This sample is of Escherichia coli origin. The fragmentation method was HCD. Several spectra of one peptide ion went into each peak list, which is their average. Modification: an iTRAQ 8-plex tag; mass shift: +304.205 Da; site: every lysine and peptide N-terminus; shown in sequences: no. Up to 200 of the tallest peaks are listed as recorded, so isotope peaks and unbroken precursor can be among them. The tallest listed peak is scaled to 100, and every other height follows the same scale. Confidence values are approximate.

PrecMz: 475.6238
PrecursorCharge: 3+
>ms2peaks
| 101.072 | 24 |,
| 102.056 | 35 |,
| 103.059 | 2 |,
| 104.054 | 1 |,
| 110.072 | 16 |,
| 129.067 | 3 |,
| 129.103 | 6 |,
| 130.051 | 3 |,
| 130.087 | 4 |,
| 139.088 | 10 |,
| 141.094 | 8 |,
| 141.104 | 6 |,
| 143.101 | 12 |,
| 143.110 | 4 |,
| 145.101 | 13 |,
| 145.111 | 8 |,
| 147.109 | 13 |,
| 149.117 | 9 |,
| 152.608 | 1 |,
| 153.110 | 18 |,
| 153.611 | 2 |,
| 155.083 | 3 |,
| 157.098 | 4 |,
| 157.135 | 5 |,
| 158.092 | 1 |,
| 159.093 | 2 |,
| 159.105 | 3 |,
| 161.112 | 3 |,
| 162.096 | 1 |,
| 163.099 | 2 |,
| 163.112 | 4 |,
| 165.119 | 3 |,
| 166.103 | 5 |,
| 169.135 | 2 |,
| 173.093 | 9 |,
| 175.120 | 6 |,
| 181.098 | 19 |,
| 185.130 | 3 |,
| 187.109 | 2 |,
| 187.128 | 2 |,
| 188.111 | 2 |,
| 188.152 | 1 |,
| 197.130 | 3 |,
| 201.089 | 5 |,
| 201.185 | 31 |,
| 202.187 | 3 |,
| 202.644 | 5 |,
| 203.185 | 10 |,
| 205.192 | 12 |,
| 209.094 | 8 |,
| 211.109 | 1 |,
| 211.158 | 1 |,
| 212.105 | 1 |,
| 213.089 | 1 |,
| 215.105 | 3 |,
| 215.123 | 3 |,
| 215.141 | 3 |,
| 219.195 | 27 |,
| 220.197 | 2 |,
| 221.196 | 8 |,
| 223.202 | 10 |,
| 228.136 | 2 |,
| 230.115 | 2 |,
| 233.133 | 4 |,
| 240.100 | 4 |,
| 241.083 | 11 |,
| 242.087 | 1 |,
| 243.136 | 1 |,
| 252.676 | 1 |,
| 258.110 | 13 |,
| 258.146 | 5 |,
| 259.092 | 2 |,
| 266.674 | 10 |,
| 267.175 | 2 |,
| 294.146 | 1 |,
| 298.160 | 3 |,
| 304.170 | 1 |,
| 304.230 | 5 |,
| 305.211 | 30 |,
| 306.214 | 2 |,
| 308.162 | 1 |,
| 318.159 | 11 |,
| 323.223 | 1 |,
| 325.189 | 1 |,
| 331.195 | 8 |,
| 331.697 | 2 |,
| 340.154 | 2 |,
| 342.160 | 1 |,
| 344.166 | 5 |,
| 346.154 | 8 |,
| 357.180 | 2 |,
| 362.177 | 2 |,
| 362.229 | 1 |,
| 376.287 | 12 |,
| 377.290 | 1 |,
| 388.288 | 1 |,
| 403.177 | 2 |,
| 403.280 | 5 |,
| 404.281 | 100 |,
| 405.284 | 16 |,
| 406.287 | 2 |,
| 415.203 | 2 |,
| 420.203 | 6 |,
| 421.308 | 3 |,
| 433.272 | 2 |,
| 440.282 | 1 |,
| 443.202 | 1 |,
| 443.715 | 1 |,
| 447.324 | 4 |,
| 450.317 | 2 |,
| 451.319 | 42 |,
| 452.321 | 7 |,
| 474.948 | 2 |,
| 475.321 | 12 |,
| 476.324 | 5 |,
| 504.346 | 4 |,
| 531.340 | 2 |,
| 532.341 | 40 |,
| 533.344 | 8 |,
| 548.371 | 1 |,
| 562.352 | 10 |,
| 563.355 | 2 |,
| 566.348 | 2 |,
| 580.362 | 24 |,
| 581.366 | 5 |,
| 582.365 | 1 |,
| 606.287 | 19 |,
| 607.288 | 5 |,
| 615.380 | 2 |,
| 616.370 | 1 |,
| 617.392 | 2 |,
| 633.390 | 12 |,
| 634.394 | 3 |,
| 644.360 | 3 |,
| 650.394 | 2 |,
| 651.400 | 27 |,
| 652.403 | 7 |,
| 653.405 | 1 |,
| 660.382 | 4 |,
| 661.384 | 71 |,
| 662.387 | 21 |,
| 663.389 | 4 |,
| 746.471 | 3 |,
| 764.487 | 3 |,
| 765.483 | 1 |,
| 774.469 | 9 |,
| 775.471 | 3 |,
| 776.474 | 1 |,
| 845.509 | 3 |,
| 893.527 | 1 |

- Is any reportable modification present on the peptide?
  No modification to report.

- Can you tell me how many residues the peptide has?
  7 amino acid residues.

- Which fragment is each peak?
  y_1 (451.32) | y_2 (580.36) | y_3 (651.40) | y_4 (764.49) | y_5 (893.53) | b_1 (404.28) | b_2 (532.34) | b_3 (661.38) | b_4 (774.47) | b_5 (845.51) | y_2-H2O (562.35) | y_4-H2O (746.47) | b_3-NH3 (644.36) | a_1 (376.29) | a_2 (504.35) | a_3 (633.39) | imm Q (101.07) | imm E (102.06) | tag ion (305.21) | imm E 13C (103.06) | tag ion 13C (306.21) | a_1 13C (377.29) | b_1 13C (405.28) | b_1 13C2 (406.29) | y_1 13C (452.32) | b_2 13C (533.34) | y_2-H2O 13C (563.36) | y_2 13C (581.37) | y_2 13C2 (582.37) | a_3 13C (634.39) | y_3 13C (652.40) | y_3 13C2 (653.41) | b_3 13C (662.39) | b_3 13C2 (663.39) | y_4 13C (765.48) | b_4 13C (775.47) | b_4 13C2 (776.47)

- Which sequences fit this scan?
  VQELAEK
How sure: secure, 99%

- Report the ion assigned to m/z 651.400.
  m/z 651.400: y_3, the last 3 residues (AEK), charge 1+.

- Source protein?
  Proline--tRNA ligase (proS, P16659), residues 489 to 495.

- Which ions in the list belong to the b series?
  b1, b2, b3, b4 and b5.